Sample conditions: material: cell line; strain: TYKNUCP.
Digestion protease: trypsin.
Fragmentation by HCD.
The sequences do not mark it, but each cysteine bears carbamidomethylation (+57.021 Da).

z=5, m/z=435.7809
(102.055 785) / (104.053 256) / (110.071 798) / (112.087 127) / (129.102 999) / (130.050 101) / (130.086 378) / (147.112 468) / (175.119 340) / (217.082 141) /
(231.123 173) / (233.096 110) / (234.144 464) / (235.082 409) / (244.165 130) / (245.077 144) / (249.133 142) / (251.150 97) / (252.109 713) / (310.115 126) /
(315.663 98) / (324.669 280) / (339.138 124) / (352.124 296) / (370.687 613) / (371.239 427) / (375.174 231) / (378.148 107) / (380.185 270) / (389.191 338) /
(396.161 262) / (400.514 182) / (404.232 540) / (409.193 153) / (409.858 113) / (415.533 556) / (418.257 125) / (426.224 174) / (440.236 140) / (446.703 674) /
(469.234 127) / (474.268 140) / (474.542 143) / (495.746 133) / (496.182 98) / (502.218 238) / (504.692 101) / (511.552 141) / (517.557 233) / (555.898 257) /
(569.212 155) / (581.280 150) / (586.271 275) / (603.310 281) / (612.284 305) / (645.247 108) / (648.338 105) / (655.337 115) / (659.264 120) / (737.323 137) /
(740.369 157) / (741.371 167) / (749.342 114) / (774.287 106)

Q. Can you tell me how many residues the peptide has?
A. 18 residues long.

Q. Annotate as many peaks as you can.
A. 129.10 is y1-H2O | 110.07 is imm(H) | 102.06 is imm(E) | 252.11 is b2 | 446.70 is y7(2+) | 147.11 is y1 | 234.14 is y2 | 235.08 is b2-NH3 | 130.09 is y1-NH3 | 389.19 is y6(2+) | 324.67 is y5(2+) | 380.19 is y6-H2O(2+) | 396.16 is b4 | 555.90 is y13(3+) | 502.22 is y8-H2O(2+) | 517.56 is y12(3+) | 569.21 is b10-NH3(2+) | 245.08 is DE internal | 474.54 is y11(3+) | 217.08 is ES internal | 112.09 is imm(R-NH3) | 339.14 is b3 | 378.15 is b4-H2O | 504.69 is b9-NH3(2+) | 315.66 is y5-H2O(2+)

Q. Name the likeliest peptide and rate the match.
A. NHSGNDERDEEDEERESK
Conf.: 99%

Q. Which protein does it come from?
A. PHD finger protein 6 (PHF6, Q8IWS0), residues 328 to 345.